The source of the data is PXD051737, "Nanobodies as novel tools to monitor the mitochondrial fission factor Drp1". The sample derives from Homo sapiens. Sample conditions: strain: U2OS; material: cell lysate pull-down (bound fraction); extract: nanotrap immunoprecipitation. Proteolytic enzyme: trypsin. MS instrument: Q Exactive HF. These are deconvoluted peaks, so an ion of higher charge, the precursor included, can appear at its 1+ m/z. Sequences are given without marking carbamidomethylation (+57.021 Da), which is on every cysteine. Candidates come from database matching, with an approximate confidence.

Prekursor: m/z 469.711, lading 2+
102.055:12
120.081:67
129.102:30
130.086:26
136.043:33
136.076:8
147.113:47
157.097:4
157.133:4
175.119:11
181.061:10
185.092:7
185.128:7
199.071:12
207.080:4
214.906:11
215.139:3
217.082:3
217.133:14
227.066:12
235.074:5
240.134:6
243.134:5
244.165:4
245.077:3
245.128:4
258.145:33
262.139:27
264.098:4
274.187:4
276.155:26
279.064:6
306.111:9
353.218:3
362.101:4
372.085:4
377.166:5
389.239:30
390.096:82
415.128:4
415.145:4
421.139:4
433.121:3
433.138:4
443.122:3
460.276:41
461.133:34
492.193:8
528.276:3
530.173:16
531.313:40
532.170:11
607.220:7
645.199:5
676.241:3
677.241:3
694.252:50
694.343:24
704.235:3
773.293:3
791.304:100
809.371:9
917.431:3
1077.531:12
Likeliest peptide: EDM(+31.99)AALEK - fairly high, 90%
Modified residues: dioxidation on M3; Bond coverage: 7 of 7; Order taken from the database: none
Annotation: b3-H2O at 390.096, y1 at 147.113, y4 at 460.276, y5 at 531.313, b4-H2O at 461.133, y2-H2O at 258.145, y3 at 389.239, y1-H2O at 129.102, y2 at 276.155, y1-NH3 at 130.086, y6 at 694.343, a1 at 102.055, b2-H2O at 227.066, b5-H2O at 532.170, internal M(+31.99)AA at 306.111, y7 at 809.371, internal AL at 185.128, internal DM(+31.99) at 279.064, internal LE at 243.134, internal M(+31.99)A at 235.074, internal AL-CO at 157.133, internal DM(+31.99)AA at 421.139, internal M(+31.99)A-CO at 207.080, a2 at 217.082, b2 at 245.077, internal LE-CO at 215.139